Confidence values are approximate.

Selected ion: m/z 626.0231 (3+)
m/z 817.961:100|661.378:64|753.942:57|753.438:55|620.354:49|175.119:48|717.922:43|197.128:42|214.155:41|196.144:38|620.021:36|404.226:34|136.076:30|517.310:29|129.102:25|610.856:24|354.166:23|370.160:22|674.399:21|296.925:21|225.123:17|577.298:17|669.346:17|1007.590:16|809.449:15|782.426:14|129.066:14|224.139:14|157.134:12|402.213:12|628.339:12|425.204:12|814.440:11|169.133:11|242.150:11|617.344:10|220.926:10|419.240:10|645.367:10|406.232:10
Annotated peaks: 169.133 = int. PV-CO; 175.119 = y1; 197.128 = int. PV; 214.155 = a2; 224.139 = b2-H2O; 225.123 = b2-NH3; 242.150 = b2; 354.166 = b3-NH3; 402.213 = y3-NH3; 406.232 = y7²⁺; 419.240 = y3; 425.204 = b4-NH3; 610.856 = y11²⁺; 620.021 = p-H2O³⁺; 620.354 = p-NH3³⁺; 661.378 = y12²⁺; 674.399 = y6; 717.922 = y13²⁺; 753.438 = y14²⁺; 753.942 = y14²⁺ isotope; 809.449 = y15-NH3²⁺; 817.961 = y15²⁺
Top hit: QIEALTGRPVHGVVPFR, probability 99%
Mods: none
Chemical formula: C85H138N26O22
Theoretical neutral mass: 1875.0479 Da
Cleavages seen: 9 of 16
Protein: Cobyric acid synthase (bioD, Q0RLS3)

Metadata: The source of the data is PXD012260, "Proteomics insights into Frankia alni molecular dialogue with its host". The biological source of the sample is Frankia alni ACN14a. Sample details: strain: ACN14a. The proteins underwent trypsin digestion. These spectra were measured on Q Exactive.